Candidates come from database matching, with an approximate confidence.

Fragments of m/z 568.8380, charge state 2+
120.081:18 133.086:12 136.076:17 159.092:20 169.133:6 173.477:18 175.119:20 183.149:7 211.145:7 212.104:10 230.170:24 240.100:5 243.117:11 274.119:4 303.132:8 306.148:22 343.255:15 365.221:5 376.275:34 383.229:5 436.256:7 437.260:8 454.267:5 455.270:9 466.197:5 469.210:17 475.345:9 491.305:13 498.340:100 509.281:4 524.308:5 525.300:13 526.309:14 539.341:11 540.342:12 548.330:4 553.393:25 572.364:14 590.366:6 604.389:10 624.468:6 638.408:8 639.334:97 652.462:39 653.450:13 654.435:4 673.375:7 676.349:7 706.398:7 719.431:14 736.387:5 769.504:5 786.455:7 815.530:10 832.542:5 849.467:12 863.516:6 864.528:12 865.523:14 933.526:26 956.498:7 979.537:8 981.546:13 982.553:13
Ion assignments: y1 +R 175.119 | y4 +PLL 498.340 | b2 +[+229.1629]-FF 524.308 | b3 +D 639.334 | b4 +P 736.387 | b5 +L 849.467 | imm F 120.081 | whole tag 230.170
Match: [+229.1629]-FFDPLLR
Estimated probability: 85%
Competing matches: none close
Elemental formula: C53[13C]4H86N11[15N]O12
Share of listed intensity explained: 31%
Cleavages seen: 5 of 6
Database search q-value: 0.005
Precursor neutral mass: 1135.661 Da

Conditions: Source species: Chlamydomonas reinhardtii. Sample details: material: extracellular vesicles from culture medium. Proteolysis: trypsin. Spectra were recorded on Orbitrap Fusion using HCD fragmentation.